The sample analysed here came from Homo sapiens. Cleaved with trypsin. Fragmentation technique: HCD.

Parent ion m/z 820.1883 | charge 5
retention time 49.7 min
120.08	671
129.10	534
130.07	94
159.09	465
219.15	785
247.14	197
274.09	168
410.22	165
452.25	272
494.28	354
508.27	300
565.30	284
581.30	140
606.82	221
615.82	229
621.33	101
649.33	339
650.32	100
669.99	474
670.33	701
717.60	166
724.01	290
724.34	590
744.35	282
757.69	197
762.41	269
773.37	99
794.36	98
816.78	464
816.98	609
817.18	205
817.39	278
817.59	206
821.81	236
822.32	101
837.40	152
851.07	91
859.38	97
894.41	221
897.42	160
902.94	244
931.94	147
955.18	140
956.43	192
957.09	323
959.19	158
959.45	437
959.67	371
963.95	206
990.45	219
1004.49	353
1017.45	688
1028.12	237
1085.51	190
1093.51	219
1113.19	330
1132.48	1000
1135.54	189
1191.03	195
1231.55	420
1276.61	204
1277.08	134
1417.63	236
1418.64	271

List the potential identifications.
FVQHHIGPVNTWMGLHDQNGPWKWVDGTDYETGFK
Match confidence: 0.99

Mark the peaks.
120.08 = Imm-F, 129.10 = y1-H2O, 159.09 = Imm-W, 219.15 = a2, 247.14 = b2, 410.22 = b7^2, 452.25 = y4, 508.27 = b9^2, 565.30 = b10^2, 581.30 = y5, 606.82 = b11-H2O^2, 615.82 = b11^2, 621.33 = a5, 649.33 = b5, 744.35 = y6, 762.41 = b6, 773.37 = y13^2, 816.78 = p-NH3^5, 816.98 = p-NH3^5+i, 817.18 = p-NH3^5+2i, 859.38 = y7, 894.41 = y23^3, 956.43 = y24^3, 1017.45 = y9, 1028.12 = y26^3, 1093.51 = y28^3, 1132.48 = y10, 1231.55 = y11, 1276.61 = b22^2, 1417.63 = y12, 1418.64 = y12+i